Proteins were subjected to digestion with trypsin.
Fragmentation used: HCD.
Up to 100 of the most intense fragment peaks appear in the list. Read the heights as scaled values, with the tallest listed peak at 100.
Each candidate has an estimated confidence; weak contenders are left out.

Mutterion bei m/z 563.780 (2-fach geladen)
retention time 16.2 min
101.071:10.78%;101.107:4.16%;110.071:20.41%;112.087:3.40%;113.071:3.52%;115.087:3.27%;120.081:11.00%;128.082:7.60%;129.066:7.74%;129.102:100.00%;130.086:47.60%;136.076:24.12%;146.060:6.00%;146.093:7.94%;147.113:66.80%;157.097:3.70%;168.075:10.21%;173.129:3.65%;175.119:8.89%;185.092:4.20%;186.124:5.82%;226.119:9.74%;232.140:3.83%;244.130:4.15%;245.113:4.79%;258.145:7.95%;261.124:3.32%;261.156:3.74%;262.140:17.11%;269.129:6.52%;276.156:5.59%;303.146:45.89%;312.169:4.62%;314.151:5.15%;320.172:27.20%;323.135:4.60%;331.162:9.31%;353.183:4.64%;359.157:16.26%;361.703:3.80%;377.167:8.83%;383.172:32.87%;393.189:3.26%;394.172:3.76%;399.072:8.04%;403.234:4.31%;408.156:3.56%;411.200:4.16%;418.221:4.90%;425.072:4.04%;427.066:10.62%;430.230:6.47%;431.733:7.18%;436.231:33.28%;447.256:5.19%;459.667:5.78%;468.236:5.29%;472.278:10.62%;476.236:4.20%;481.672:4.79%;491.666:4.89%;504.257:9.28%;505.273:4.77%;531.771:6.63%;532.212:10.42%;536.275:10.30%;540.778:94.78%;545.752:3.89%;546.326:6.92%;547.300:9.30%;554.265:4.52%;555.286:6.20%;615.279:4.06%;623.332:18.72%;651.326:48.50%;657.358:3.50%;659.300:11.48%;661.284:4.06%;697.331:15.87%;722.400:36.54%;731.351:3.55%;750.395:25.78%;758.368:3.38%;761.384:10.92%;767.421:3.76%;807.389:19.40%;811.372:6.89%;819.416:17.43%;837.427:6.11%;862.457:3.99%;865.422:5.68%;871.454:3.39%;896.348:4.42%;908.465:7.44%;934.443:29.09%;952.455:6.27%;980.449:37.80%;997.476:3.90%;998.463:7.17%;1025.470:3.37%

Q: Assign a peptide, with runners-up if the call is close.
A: YRPSFVS[+27.9949]DK
Certainty: 0.90

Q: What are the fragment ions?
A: 147.11 = y1 +K, 262.14 = y2 +D, 377.17 = y3 +S[+27.9949], 476.24 = y4 +V, 807.39 = y7 +PSF, 320.17 = b2 +YR, 504.26 = b4 +PS, 651.33 = b5 +F, 750.40 = b6 +V, 865.42 = b7 +S[+27.9949], 980.45 = b8 +D, 129.10 = y1-H2O, 130.09 = y1-NH3, 244.13 = y2-H2O, 245.11 = y2-NH3, 359.16 = y3-H2O, 303.15 = b2-NH3, 623.33 = a5, 722.40 = a6, 837.43 = a7, 952.46 = a8, 661.28 = internal PSFVS[+27.9949]D, 101.11 = imm K, 112.09 = imm R-NH3, 120.08 = imm F, 136.08 = imm Y

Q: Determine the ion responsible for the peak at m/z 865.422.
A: m/z: 865.422 | Ion: b7 | Description: the first 7 residues (YRPSFVS), charge 1+

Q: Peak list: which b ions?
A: b2, b4, b5, b6, b7 and b8.

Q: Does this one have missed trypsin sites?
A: The peptide contains none.